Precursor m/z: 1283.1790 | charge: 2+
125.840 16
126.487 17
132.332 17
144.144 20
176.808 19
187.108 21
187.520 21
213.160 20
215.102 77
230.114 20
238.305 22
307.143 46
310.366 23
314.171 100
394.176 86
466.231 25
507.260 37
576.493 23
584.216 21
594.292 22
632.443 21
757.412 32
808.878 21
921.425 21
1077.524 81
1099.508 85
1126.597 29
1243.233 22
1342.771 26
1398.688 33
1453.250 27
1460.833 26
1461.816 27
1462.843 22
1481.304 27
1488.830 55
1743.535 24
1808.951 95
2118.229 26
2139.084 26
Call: DVVLTQTPLSLSVIPGETVSISC[Carbamidomethyl]K with a sodium ion in place of a proton (+21.982 Da); the site is not settled
Assignment confidence: tentative, 40%
Measured neutral mass: 2564.343 Da
Fragment matches: a2 (187.108), internal VL (213.160), b2 (215.102), internal TQ (230.114), y2 (307.143), b3 (314.171), y3 (394.176), y4 (507.260), y5 (594.292), b7 (757.412), y10 (1099.508), y21^2 (1126.597), y13 (1398.688), y17 (1808.951), y20 (2139.084)

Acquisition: Peptides were generated by digestion with trypsin. MS instrument: Q Exactive.